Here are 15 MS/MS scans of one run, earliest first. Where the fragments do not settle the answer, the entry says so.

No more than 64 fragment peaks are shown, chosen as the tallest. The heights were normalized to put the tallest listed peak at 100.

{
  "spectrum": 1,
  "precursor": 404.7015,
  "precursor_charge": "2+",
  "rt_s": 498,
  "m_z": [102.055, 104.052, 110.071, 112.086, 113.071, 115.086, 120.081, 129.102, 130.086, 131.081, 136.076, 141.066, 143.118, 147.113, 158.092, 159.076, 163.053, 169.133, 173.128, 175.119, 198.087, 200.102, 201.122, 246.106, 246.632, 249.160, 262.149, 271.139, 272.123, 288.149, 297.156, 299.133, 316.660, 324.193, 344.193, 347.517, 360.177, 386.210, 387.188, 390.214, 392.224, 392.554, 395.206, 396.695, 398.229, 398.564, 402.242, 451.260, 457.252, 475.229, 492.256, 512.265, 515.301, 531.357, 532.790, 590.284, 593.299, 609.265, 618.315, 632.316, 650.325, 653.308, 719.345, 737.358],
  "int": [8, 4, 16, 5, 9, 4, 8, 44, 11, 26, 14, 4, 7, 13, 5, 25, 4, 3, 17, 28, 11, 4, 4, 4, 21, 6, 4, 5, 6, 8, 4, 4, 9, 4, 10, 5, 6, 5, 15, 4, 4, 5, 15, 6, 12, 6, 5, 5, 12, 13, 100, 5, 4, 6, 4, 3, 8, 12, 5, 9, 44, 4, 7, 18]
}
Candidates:
1. ASGTPGYR (confidence 98%)
Chemical formula: C34H53N11O12; Theoretical neutral mass: 807.3875 Da; Mass error: +1.2 ppm; Species: Akkermansia muciniphila
Peaks accounted for: 492.26 [y4]; 650.33 [y6]; 175.12 [y1]; 131.08 [a2]; 159.08 [b2]; 246.63 [y4++]; 737.36 [y7]; 395.21 [y3]; 136.08 [immonium Y]; 475.23 [y4-NH3]; 198.09 [b3-H2O]; 316.66 [y6-H2O++]; 632.32 [y6-H2O]; 593.30 [y5]; 288.15 [y5-H2O++]; 719.35 [y7-H2O]; 360.18 [y7-H2O++]; 158.09 [y1-NH3]; 112.09 [immonium R-NH3]; 141.07 [b2-H2O]; 299.13 [b4-H2O]; 246.11 [internal SGT]; 297.16 [y5++]

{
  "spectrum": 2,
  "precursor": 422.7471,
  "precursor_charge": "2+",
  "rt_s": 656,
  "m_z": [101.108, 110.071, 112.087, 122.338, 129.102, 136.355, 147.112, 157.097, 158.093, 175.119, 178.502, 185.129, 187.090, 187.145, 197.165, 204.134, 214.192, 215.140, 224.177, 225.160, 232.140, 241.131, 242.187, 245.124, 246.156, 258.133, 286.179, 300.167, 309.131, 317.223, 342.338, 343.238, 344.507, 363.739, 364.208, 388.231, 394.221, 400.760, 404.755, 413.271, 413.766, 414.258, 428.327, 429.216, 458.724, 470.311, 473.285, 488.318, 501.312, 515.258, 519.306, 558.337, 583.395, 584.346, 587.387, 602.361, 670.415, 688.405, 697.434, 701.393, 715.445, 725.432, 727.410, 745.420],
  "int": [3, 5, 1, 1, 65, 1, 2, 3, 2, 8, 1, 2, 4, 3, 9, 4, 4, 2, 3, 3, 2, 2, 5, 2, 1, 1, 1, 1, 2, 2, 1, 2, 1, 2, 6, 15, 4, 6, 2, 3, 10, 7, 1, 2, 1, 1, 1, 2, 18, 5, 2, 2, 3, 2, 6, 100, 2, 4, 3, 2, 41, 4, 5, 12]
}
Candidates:
1. VGTGNVIGK (confidence 80%)
Peaks accounted for: 129.10 [a2]; 745.42 [y8]; 364.21 [y8-H2O++]; 727.41 [y8-H2O]; 688.41 [y7]; 204.13 [y2]; 101.11 [immonium K]; 157.10 [b2]; 317.22 [y3]; 147.11 [y1]; 429.22 [b5]
Probably co-isolated: KITLAAAR, 2+, precursor 422.27. Ions: 175.12 [y1]; 242.19 [b2]; 246.16 [y2]; 388.23 [y4]; 501.31 [y5]; 602.36 [y6]; 715.45 [y7]

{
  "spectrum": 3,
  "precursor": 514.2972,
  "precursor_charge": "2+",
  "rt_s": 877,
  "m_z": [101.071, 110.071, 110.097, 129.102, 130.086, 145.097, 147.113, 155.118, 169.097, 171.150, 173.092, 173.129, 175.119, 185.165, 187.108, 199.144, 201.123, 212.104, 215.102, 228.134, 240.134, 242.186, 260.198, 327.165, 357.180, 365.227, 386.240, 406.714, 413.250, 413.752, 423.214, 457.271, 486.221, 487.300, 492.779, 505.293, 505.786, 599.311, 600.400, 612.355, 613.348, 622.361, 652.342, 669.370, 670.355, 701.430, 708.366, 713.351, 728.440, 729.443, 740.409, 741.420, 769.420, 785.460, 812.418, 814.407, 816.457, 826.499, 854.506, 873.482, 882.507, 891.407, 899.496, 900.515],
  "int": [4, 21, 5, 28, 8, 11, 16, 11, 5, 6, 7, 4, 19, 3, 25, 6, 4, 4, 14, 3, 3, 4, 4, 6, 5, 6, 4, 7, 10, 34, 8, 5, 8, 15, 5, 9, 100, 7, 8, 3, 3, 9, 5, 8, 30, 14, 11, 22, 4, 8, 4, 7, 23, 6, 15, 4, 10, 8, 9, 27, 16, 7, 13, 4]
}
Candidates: none found

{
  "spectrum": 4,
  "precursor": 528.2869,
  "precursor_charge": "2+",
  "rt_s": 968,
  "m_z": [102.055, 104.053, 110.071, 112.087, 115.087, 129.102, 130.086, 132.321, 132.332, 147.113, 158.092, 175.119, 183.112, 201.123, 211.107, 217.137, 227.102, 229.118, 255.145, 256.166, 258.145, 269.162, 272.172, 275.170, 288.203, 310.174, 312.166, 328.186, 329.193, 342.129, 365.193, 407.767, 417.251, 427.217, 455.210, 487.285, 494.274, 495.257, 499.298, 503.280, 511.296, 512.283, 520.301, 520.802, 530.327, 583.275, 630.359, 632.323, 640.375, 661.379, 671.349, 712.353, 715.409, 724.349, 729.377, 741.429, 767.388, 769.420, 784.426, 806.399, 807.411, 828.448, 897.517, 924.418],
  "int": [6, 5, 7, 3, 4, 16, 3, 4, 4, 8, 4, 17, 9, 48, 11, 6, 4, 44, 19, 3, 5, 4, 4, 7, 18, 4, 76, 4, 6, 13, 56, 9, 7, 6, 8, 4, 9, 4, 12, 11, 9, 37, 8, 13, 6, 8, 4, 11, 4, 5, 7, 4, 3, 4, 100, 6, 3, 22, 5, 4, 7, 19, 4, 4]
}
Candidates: no confident match

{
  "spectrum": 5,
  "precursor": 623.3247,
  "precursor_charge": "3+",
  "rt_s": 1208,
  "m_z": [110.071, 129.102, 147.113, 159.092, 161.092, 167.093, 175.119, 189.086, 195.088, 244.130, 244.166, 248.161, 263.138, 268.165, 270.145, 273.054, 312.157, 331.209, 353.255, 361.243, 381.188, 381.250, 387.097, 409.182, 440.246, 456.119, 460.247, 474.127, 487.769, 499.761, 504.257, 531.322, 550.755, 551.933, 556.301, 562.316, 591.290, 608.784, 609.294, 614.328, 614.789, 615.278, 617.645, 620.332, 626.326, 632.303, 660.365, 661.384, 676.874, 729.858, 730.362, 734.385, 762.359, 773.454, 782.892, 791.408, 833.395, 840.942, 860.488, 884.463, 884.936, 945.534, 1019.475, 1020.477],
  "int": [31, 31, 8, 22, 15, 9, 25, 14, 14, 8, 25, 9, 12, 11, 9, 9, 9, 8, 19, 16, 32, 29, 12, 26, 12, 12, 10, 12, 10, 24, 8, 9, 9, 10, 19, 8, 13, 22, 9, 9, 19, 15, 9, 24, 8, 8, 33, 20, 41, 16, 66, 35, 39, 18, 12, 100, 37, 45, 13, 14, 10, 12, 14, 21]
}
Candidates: unknown
Several fragments fit a peptide of similar m/z: VDGHPVDKWAGNMEGVR, 3+, precursor 622.97. Ions: 175.12 [y1]; 331.21 [y3]; 409.18 [b4]; 591.29 [y5]; 762.36 [y7]; 833.40 [y8]; 1019.48 [y9]

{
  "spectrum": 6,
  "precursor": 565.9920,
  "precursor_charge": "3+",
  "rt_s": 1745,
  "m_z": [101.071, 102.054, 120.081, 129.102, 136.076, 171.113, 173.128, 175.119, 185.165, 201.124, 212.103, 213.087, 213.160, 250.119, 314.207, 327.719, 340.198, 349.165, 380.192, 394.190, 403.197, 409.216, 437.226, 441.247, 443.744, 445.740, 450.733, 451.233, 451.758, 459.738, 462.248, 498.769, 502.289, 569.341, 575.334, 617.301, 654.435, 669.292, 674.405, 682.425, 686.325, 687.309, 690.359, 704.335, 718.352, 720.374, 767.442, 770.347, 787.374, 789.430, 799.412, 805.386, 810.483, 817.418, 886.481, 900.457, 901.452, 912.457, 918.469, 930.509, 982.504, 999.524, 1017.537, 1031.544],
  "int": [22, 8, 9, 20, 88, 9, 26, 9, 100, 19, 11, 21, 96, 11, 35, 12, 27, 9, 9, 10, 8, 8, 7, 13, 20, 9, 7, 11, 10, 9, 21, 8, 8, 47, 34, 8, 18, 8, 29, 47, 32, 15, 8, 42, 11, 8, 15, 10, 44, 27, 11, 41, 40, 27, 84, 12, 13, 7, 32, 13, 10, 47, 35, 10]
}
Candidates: no peptide assigned

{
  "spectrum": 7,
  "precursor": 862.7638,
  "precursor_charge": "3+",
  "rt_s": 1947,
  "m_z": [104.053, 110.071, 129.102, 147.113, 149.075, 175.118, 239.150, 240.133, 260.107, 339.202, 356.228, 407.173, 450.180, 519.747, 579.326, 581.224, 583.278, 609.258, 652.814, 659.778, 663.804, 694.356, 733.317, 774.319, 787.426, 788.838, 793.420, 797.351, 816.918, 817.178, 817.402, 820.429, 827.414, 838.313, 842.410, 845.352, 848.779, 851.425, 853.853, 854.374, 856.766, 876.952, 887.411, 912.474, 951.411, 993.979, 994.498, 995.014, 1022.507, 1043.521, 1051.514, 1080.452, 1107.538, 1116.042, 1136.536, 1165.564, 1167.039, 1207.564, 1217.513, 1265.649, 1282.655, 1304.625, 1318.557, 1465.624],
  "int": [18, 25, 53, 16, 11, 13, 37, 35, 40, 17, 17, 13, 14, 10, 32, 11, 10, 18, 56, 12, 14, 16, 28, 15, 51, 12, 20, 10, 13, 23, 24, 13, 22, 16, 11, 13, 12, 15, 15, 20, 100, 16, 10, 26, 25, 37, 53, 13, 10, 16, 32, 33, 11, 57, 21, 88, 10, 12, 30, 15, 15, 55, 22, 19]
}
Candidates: none found

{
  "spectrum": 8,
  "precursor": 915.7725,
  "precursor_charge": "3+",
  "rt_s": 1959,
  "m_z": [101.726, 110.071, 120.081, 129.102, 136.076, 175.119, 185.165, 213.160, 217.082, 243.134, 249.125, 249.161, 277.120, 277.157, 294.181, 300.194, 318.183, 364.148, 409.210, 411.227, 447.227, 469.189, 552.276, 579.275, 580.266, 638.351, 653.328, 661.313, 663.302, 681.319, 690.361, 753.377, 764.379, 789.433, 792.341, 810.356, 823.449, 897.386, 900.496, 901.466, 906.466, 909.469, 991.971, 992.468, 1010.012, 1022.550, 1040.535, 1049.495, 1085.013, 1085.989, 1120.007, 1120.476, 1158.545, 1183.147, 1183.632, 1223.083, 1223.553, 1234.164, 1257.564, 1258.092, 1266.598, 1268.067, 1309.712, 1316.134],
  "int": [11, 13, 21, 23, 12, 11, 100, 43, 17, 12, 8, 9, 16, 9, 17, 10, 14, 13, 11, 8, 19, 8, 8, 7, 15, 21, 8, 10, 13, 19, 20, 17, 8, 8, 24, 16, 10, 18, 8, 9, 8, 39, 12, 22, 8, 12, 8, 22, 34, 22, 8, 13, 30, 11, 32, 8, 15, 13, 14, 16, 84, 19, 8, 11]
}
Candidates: unidentified

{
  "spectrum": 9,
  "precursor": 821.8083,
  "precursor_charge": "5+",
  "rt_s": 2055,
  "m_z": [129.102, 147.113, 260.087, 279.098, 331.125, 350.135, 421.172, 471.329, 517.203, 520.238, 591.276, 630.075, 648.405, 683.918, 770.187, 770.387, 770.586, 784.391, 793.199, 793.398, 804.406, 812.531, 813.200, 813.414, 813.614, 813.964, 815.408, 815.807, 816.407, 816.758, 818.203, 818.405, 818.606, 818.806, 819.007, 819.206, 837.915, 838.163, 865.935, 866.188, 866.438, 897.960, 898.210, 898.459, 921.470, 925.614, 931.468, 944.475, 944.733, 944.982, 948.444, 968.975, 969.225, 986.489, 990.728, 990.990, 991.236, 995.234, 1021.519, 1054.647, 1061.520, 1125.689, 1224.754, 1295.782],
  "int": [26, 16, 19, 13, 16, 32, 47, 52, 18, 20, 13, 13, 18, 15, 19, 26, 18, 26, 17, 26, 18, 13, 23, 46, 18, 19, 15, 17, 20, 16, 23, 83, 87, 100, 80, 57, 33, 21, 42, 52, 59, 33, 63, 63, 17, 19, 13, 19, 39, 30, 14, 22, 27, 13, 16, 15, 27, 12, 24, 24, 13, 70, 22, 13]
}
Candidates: none found

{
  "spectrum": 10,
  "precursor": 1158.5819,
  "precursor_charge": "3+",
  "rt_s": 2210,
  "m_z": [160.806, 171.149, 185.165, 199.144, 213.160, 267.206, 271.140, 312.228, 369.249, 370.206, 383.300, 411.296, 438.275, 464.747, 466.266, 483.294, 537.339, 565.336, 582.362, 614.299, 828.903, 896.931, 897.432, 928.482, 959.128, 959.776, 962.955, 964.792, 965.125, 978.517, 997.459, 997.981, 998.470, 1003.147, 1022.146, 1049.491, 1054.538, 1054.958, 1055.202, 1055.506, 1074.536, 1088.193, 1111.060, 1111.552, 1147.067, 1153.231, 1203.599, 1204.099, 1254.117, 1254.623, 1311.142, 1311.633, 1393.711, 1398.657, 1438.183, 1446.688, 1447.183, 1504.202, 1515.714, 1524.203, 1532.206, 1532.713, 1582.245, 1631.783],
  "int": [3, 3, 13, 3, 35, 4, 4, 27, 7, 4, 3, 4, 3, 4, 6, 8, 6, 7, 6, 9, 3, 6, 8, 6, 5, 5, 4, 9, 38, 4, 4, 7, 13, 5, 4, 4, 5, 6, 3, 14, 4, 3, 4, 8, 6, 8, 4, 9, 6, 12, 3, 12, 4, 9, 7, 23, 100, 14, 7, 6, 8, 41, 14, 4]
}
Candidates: no confident match

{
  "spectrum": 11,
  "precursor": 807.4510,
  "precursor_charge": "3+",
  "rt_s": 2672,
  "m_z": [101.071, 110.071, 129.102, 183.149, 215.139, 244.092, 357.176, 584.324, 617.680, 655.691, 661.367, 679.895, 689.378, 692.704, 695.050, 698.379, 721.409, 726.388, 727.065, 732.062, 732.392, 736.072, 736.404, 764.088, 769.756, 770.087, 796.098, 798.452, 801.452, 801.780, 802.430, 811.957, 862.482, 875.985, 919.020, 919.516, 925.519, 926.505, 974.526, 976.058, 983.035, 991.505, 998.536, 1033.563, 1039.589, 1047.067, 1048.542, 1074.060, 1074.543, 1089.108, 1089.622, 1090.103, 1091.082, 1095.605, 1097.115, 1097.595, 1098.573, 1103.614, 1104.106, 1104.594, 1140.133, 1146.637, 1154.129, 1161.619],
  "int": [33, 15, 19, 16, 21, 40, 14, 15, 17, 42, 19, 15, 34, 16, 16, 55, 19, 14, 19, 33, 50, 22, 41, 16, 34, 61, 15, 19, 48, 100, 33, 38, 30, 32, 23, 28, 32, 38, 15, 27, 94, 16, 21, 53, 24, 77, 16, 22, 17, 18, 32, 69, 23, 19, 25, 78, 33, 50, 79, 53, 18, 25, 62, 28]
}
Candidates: no confident match

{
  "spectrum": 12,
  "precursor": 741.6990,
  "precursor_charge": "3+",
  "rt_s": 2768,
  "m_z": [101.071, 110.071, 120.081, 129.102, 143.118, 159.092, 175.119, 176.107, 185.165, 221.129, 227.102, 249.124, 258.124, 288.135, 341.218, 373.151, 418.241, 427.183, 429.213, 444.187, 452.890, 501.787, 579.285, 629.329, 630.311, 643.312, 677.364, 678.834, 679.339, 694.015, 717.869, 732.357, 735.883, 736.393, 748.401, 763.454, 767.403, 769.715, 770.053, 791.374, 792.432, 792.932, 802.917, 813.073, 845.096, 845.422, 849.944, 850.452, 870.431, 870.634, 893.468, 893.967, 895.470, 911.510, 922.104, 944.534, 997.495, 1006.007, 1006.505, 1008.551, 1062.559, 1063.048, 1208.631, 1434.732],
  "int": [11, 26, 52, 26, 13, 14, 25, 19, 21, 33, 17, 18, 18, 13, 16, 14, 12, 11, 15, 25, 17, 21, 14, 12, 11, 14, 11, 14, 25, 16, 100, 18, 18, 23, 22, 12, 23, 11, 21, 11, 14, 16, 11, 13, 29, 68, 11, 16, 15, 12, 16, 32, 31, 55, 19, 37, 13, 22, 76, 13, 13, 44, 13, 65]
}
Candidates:
1. TAGDKRNVGFDPSSGLVTDMR (confidence 35%)
2. EGSPTM(+15.99)KPGQSYQNRNTRR (confidence 15%)
Different peptides fit this precursor.
Peaks accounted for (top candidate): 120.08 [immonium F]; 175.12 [y1]; 732.36 [y14-NH3++]; 997.50 [y18++]; 629.33 [b6]

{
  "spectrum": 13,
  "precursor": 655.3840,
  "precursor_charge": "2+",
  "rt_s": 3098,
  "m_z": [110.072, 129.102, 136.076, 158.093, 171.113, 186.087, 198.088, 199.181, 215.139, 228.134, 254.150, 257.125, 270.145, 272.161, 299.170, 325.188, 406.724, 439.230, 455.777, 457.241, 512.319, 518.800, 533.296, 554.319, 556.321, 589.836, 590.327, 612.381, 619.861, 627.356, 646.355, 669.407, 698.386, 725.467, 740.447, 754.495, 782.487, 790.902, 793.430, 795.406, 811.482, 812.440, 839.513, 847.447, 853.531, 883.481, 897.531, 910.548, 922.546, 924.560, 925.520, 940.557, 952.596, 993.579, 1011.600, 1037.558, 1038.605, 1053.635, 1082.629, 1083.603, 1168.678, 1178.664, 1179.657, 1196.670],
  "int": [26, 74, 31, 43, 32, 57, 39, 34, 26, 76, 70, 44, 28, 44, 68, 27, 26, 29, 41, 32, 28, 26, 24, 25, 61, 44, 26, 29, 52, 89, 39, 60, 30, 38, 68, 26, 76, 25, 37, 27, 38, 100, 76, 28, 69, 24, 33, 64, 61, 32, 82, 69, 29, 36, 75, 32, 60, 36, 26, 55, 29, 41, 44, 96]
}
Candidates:
1. IGTLLARYKM(+15.99)K (confidence 60%)
Peaks accounted for: 812.44 [y6]; 1196.67 [y10]; 925.52 [y7]; 129.10 [y1-H2O]; 254.15 [b3-H2O]; 1038.61 [y8]; 1179.66 [y10-NH3]; 589.84 [y10-H2O++]; 272.16 [b3]; 1178.66 [y10-H2O]; 725.47 [b7]; 171.11 [b2]; 136.08 [immonium Y]; 795.41 [y6-NH3]; 406.72 [y6++]; 590.33 [y10-NH3++]

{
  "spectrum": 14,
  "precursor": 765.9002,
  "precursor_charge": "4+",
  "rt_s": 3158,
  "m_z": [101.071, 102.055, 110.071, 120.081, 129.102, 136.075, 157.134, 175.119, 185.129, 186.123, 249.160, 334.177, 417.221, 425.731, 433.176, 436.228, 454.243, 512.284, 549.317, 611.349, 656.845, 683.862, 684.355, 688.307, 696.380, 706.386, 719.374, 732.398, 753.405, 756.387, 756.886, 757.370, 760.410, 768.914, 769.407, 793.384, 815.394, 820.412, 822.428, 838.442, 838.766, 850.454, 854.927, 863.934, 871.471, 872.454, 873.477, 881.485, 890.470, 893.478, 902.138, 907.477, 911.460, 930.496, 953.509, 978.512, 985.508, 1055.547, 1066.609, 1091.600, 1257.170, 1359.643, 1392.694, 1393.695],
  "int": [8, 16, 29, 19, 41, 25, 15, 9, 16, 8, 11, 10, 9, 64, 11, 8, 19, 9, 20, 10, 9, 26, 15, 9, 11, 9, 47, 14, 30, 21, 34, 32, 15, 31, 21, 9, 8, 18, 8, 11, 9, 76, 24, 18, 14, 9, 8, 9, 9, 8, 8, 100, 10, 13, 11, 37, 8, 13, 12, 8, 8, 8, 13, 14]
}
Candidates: unknown

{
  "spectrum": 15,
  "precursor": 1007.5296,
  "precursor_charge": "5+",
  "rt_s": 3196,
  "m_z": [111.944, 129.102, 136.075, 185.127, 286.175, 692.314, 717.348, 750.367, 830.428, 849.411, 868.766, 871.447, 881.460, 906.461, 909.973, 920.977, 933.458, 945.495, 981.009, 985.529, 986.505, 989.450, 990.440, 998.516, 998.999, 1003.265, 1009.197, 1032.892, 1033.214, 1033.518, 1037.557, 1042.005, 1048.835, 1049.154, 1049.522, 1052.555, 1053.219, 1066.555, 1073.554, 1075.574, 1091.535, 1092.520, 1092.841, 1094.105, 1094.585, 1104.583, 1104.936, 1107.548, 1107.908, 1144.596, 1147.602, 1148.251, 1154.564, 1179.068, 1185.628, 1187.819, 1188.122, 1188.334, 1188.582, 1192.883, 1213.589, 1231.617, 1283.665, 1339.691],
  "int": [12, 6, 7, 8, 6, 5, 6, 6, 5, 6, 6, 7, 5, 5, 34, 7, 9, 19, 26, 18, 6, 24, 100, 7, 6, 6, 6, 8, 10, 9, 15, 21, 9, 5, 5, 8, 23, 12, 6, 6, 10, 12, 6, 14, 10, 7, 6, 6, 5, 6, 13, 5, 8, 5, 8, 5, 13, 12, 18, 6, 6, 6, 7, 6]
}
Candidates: unassigned

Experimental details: Species: Akkermansia muciniphila ATCC BAA-835. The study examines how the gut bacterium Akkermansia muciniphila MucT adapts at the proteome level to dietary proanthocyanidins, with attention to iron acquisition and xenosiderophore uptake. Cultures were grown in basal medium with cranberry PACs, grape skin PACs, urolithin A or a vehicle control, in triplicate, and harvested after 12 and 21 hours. Digest: trypsin. These are HCD spectra acquired on Orbitrap Exploris 480.